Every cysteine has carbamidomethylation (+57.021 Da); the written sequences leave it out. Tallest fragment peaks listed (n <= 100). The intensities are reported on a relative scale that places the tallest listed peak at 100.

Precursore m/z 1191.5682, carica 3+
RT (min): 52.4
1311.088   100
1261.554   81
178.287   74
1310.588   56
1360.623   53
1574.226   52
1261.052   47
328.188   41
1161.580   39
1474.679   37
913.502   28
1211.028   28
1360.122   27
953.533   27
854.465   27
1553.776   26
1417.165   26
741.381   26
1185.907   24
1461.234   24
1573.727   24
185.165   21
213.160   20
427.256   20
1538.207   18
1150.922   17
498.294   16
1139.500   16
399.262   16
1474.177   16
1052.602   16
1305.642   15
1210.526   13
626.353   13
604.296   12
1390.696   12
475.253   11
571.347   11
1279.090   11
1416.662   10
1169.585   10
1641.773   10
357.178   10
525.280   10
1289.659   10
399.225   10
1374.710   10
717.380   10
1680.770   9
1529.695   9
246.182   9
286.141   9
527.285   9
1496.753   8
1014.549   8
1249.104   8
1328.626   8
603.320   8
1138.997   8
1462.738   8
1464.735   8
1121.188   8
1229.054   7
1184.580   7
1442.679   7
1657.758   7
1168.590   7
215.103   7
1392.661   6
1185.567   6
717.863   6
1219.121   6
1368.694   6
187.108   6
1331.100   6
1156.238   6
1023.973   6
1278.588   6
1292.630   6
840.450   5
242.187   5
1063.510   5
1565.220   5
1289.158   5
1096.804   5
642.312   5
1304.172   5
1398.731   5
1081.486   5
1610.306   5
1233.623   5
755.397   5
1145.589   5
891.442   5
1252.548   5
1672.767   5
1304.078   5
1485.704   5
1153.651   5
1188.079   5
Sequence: LVDVAQDLVVTE[+14.0157]DDCGTHEGIMM[+15.9949]TPVIEGGDVK (tentative, 55%); alternatively LVDVAQDLVVTE[+14.0157]DDCGTHEGIM[+15.9949]MTPVIEGGDVK (speculative, 30%)
The fragments leave the site open.
Precursor neutral mass: 3571.683 Da
Assignments for the leading candidate: {"246.182": "y2+", "475.253": "y5+", "604.296": "y6+", "717.380": "y7+", "913.502": "y9+", "1014.549": "y10+", "1161.580": "y11+", "1292.630": "y12+", "1462.738": "y14+", "1023.973": "y19++", "1081.486": "y20++", "1138.997": "y21++", "1210.526": "y22++", "1261.052": "y23++", "1310.588": "y24++", "1360.122": "y25++", "1416.662": "y26++", "1474.177": "y27++", "1538.207": "y28++", "1573.727": "y29++", "1680.770": "y31++", "213.160": "b2+", "328.188": "b3+", "427.256": "b4+", "498.294": "b5+", "626.353": "b6+", "741.381": "b7+", "854.465": "b8+", "953.533": "b9+", "1052.602": "b10+", "1153.651": "b11+", "1398.731": "y14-CH4SO+", "1229.054": "y23-CH4SO++", "1252.548": "y23-NH3++", "1278.588": "y24-CH4SO++", "1529.695": "y28-NH3++", "1565.220": "y29-NH3++", "185.165": "a2+", "399.262": "a4+", "1185.567": "prec-H2O+++", "187.108": "VD-CO internal", "215.103": "VD internal", "286.141": "DVA internal", "357.178": "QDL internal", "399.225": "VIEG internal", "1139.500": "y21++ iso1", "1185.907": "prec-H2O+++ iso1", "1211.028": "y22++ iso1", "1261.554": "y23++ iso1", "1279.090": "y24-CH4SO++ iso1", "1311.088": "y24++ iso1", "1360.623": "y25++ iso1", "1417.165": "y26++ iso1", "1474.679": "y27++ iso1", "1574.226": "y29++ iso1"}

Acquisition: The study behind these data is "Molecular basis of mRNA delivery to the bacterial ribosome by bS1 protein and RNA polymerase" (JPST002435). The biological material was derived from Escherichia coli. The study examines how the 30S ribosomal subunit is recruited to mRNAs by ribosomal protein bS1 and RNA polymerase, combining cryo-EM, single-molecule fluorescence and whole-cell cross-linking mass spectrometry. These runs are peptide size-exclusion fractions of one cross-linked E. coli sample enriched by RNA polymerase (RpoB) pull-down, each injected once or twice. Recorded for this sample: fraction: peptide SEC fraction 5. The peptides come from proteins digested with trypsin. Recorded with HCD fragmentation (instrument: Orbitrap Fusion Lumos).